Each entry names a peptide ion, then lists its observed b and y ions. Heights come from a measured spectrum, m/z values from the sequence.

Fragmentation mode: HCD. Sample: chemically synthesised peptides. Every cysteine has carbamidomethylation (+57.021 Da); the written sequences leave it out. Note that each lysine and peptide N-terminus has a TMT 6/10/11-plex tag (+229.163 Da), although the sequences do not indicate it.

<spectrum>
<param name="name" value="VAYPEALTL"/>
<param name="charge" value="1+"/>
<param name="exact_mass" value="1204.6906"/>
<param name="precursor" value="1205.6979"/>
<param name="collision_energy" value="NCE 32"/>
<peakList>
  <p mz="233.150" relInt="20" label="y2"/>
  <p mz="329.239" relInt="330" label="b1"/>
  <p mz="400.276" relInt="810" label="b2"/>
  <p mz="563.339" relInt="1000" label="b3"/>
  <p mz="643.366" relInt="110" label="y6"/>
  <p mz="660.392" relInt="20" label="b4"/>
  <p mz="789.434" relInt="270" label="b5"/>
  <p mz="806.429" relInt="30" label="y7"/>
  <p mz="860.472" relInt="310" label="b6"/>
  <p mz="973.556" relInt="190" label="b7"/>
  <p mz="1074.603" relInt="70" label="b8"/>
</peakList>
</spectrum>

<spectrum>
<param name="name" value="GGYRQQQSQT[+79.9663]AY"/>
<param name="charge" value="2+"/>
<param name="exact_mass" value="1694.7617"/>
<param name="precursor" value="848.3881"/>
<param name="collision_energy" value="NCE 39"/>
<peakList>
  <p mz="182.081" relInt="350" label="y1"/>
  <p mz="253.118" relInt="110" label="y2"/>
  <p mz="287.192" relInt="120" label="b1"/>
  <p mz="344.213" relInt="120" label="b2"/>
  <p mz="460.251" relInt="260" label="b6 2+"/>
  <p mz="507.276" relInt="290" label="b3"/>
  <p mz="524.280" relInt="480" label="b7 2+"/>
  <p mz="567.796" relInt="380" label="b8 2+"/>
  <p mz="631.826" relInt="1000" label="b9 2+"/>
  <p mz="663.378" relInt="180" label="b4"/>
  <p mz="919.495" relInt="160" label="b6"/>
  <p mz="1047.553" relInt="170" label="b7"/>
  <p mz="1134.585" relInt="220" label="b8"/>
  <p mz="1262.644" relInt="180" label="b9"/>
</peakList>
</spectrum>

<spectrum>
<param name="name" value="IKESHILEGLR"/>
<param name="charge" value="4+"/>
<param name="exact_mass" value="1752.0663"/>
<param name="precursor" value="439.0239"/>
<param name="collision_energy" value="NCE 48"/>
<peakList>
  <p mz="175.119" relInt="689" label="y1"/>
  <p mz="288.203" relInt="52" label="y2"/>
  <p mz="343.254" relInt="207" label="b1"/>
  <p mz="345.224" relInt="500" label="y3"/>
  <p mz="350.760" relInt="276" label="b2 2+"/>
  <p mz="415.281" relInt="1000" label="b3 2+"/>
  <p mz="458.797" relInt="638" label="b4 2+"/>
  <p mz="474.267" relInt="328" label="y4"/>
  <p mz="527.326" relInt="86" label="b5 2+"/>
  <p mz="587.351" relInt="448" label="y5"/>
  <p mz="700.435" relInt="52" label="y6"/>
  <p mz="829.555" relInt="34" label="b3"/>
  <p mz="916.587" relInt="34" label="b4"/>
</peakList>
</spectrum>

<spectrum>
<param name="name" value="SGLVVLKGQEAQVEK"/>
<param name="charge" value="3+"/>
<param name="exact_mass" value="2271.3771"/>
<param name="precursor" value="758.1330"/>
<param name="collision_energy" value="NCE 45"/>
<peakList>
  <p mz="317.202" relInt="230" label="b1"/>
  <p mz="374.224" relInt="450" label="b2"/>
  <p mz="376.276" relInt="440" label="y1"/>
  <p mz="487.308" relInt="1000" label="b3"/>
  <p mz="505.318" relInt="300" label="y2"/>
  <p mz="578.397" relInt="80" label="b7 2+"/>
  <p mz="586.376" relInt="960" label="b4"/>
  <p mz="604.387" relInt="190" label="y3"/>
  <p mz="606.908" relInt="50" label="b8 2+"/>
  <p mz="670.937" relInt="80" label="b9 2+"/>
  <p mz="685.445" relInt="590" label="b5"/>
  <p mz="732.445" relInt="90" label="y4"/>
  <p mz="735.458" relInt="140" label="b10 2+"/>
  <p mz="737.935" relInt="20" label="y9 2+"/>
  <p mz="770.977" relInt="70" label="b11 2+"/>
  <p mz="794.477" relInt="20" label="y10 2+"/>
  <p mz="798.529" relInt="230" label="b6"/>
  <p mz="803.482" relInt="140" label="y5"/>
  <p mz="835.006" relInt="60" label="b12 2+"/>
  <p mz="844.011" relInt="10" label="y11 2+"/>
  <p mz="884.540" relInt="40" label="b13 2+"/>
  <p mz="932.525" relInt="60" label="y6"/>
  <p mz="1060.584" relInt="20" label="y7"/>
  <p mz="1117.605" relInt="120" label="y8"/>
  <p mz="1155.786" relInt="20" label="b7"/>
  <p mz="1474.863" relInt="10" label="y9"/>
</peakList>
</spectrum>

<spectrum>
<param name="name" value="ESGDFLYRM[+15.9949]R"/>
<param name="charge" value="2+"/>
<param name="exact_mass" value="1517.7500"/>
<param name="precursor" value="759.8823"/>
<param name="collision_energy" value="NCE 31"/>
<peakList>
  <p mz="175.119" relInt="400" label="y1"/>
  <p mz="322.154" relInt="60" label="y2"/>
  <p mz="359.213" relInt="230" label="b1"/>
  <p mz="446.245" relInt="50" label="b2"/>
  <p mz="451.239" relInt="40" label="y6 2+"/>
  <p mz="580.779" relInt="250" label="y9 2+"/>
  <p mz="599.309" relInt="120" label="b8 2+"/>
  <p mz="618.293" relInt="1000" label="b4"/>
  <p mz="672.826" relInt="110" label="b9 2+"/>
  <p mz="754.403" relInt="90" label="y5"/>
  <p mz="765.362" relInt="70" label="b5"/>
  <p mz="878.446" relInt="110" label="b6"/>
  <p mz="901.471" relInt="330" label="y6"/>
  <p mz="1160.552" relInt="70" label="y9"/>
  <p mz="1197.610" relInt="80" label="b8"/>
  <p mz="1344.646" relInt="80" label="b9"/>
</peakList>
</spectrum>

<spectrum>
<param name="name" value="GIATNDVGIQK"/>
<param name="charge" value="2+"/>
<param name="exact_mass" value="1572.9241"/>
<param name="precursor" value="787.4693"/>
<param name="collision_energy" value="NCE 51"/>
<peakList>
  <p mz="287.192" relInt="1000" label="b1"/>
  <p mz="376.276" relInt="130" label="y1"/>
  <p mz="400.276" relInt="450" label="b2"/>
  <p mz="471.313" relInt="250" label="b3"/>
  <p mz="504.334" relInt="70" label="y2"/>
  <p mz="572.361" relInt="80" label="b4"/>
  <p mz="674.440" relInt="20" label="y4"/>
  <p mz="686.403" relInt="60" label="b5"/>
  <p mz="801.430" relInt="230" label="b6"/>
  <p mz="900.499" relInt="10" label="b7"/>
  <p mz="957.520" relInt="10" label="b8"/>
</peakList>
</spectrum>

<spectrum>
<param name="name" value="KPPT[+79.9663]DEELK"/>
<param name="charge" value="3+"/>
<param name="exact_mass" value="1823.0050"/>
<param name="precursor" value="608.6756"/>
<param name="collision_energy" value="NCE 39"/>
<peakList>
  <p mz="294.218" relInt="790" label="b1 2+"/>
  <p mz="342.744" relInt="330" label="b2 2+"/>
  <p mz="376.276" relInt="570" label="y1"/>
  <p mz="391.270" relInt="20" label="b3 2+"/>
  <p mz="489.360" relInt="400" label="y2"/>
  <p mz="587.428" relInt="1000" label="b1"/>
  <p mz="618.402" relInt="290" label="y3"/>
  <p mz="747.445" relInt="720" label="y4"/>
  <p mz="862.472" relInt="230" label="y5"/>
</peakList>
</spectrum>

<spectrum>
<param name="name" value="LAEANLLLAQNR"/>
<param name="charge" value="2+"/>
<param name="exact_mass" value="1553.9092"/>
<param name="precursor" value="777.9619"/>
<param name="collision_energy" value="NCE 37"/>
<peakList>
  <p mz="175.119" relInt="480" label="y1"/>
  <p mz="289.162" relInt="120" label="y2"/>
  <p mz="343.254" relInt="920" label="b1"/>
  <p mz="414.291" relInt="520" label="b2"/>
  <p mz="417.220" relInt="120" label="y3"/>
  <p mz="488.258" relInt="280" label="y4"/>
  <p mz="543.334" relInt="640" label="b3"/>
  <p mz="601.342" relInt="240" label="y5"/>
  <p mz="614.371" relInt="320" label="b4"/>
  <p mz="714.426" relInt="240" label="y6"/>
  <p mz="728.414" relInt="1000" label="b5"/>
  <p mz="827.510" relInt="160" label="y7"/>
  <p mz="841.498" relInt="960" label="b6"/>
  <p mz="941.553" relInt="240" label="y8"/>
  <p mz="954.582" relInt="720" label="b7"/>
  <p mz="1012.590" relInt="560" label="y9"/>
  <p mz="1067.666" relInt="280" label="b8"/>
  <p mz="1138.703" relInt="160" label="b9"/>
  <p mz="1141.632" relInt="360" label="y10"/>
  <p mz="1212.670" relInt="880" label="y11"/>
</peakList>
</spectrum>

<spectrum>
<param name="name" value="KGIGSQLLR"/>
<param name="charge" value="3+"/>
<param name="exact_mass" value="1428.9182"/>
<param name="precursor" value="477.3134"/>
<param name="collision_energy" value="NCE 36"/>
<peakList>
  <p mz="175.119" relInt="580" label="y1"/>
  <p mz="288.203" relInt="30" label="y2"/>
  <p mz="294.218" relInt="60" label="b1 2+"/>
  <p mz="322.728" relInt="100" label="b2 2+"/>
  <p mz="379.270" relInt="90" label="b3 2+"/>
  <p mz="401.287" relInt="30" label="y3"/>
  <p mz="407.781" relInt="70" label="b4 2+"/>
  <p mz="451.297" relInt="210" label="b5 2+"/>
  <p mz="515.326" relInt="1000" label="b6 2+"/>
  <p mz="529.346" relInt="20" label="y4"/>
  <p mz="571.869" relInt="430" label="b7 2+"/>
  <p mz="616.378" relInt="30" label="y5"/>
  <p mz="628.411" relInt="150" label="b8 2+"/>
  <p mz="673.399" relInt="150" label="y6"/>
  <p mz="786.483" relInt="20" label="y7"/>
  <p mz="843.505" relInt="120" label="y8"/>
  <p mz="901.587" relInt="10" label="b5"/>
  <p mz="1029.646" relInt="20" label="b6"/>
</peakList>
</spectrum>

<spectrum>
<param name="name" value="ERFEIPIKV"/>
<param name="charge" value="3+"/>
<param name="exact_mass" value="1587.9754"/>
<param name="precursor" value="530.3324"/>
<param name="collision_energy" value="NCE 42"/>
<peakList>
  <p mz="118.086" relInt="40" label="y1"/>
  <p mz="258.161" relInt="300" label="b2 2+"/>
  <p mz="331.695" relInt="70" label="b3 2+"/>
  <p mz="343.244" relInt="90" label="y4 2+"/>
  <p mz="359.213" relInt="60" label="b1"/>
  <p mz="396.216" relInt="1000" label="b4 2+"/>
  <p mz="452.758" relInt="130" label="b5 2+"/>
  <p mz="475.344" relInt="620" label="y2"/>
  <p mz="501.285" relInt="320" label="b6 2+"/>
  <p mz="515.314" relInt="50" label="b2"/>
  <p mz="557.827" relInt="80" label="b7 2+"/>
  <p mz="588.428" relInt="210" label="y3"/>
  <p mz="685.481" relInt="680" label="y4"/>
  <p mz="791.425" relInt="270" label="b4"/>
  <p mz="798.565" relInt="50" label="y5"/>
  <p mz="904.509" relInt="100" label="b5"/>
  <p mz="1114.646" relInt="50" label="b7"/>
</peakList>
</spectrum>

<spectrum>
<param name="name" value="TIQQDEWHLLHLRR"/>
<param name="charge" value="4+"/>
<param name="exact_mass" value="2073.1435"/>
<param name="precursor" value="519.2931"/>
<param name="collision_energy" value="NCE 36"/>
<peakList>
  <p mz="175.119" relInt="590" label="y1"/>
  <p mz="291.185" relInt="40" label="y4 2+"/>
  <p mz="315.535" relInt="120" label="y7 3+"/>
  <p mz="331.220" relInt="540" label="y2"/>
  <p mz="347.727" relInt="110" label="y5 2+"/>
  <p mz="377.561" relInt="40" label="y8 3+"/>
  <p mz="404.269" relInt="380" label="y6 2+"/>
  <p mz="444.304" relInt="1000" label="y3"/>
  <p mz="472.799" relInt="750" label="y7 2+"/>
  <p mz="565.838" relInt="590" label="y8 2+"/>
  <p mz="572.361" relInt="600" label="b3"/>
  <p mz="581.363" relInt="50" label="y4"/>
  <p mz="630.360" relInt="430" label="y9 2+"/>
  <p mz="687.873" relInt="410" label="y10 2+"/>
  <p mz="694.447" relInt="40" label="y5"/>
  <p mz="751.902" relInt="190" label="y11 2+"/>
  <p mz="815.446" relInt="210" label="b5"/>
  <p mz="872.473" relInt="40" label="y13 2+"/>
  <p mz="944.489" relInt="120" label="b6"/>
</peakList>
</spectrum>